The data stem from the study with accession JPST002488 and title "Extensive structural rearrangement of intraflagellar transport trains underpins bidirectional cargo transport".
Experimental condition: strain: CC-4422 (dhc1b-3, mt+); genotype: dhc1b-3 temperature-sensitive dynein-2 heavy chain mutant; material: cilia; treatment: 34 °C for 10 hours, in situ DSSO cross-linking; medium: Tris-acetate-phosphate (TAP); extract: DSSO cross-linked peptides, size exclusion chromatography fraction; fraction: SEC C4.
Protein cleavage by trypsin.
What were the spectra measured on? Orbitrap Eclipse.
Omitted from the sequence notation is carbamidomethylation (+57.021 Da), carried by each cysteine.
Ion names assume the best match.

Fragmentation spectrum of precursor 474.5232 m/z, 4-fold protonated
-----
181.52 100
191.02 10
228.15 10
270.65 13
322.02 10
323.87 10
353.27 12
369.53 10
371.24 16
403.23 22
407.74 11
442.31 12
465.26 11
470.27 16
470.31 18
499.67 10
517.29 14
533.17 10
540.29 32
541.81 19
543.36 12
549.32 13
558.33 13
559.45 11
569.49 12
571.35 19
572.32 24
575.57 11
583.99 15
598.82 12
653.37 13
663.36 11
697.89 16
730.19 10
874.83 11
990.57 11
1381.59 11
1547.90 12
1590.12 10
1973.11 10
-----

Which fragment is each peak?
540.29	y_6
572.32	b_10 2+
403.23	y_5
571.35	b_5
470.31	b_4
371.24	b_3
470.27	prec-NH3 4+
517.29	b_14 3+
653.37	y_7
270.65	y_6 2+
543.36	a_5
442.31	a_4
598.82	y_12 2+
465.26	b_8 2+
407.74	b_7 2+

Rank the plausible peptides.
RITVTKDDTIVLHGAGAK, 99%

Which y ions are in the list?
y5, y6, y7 and y12.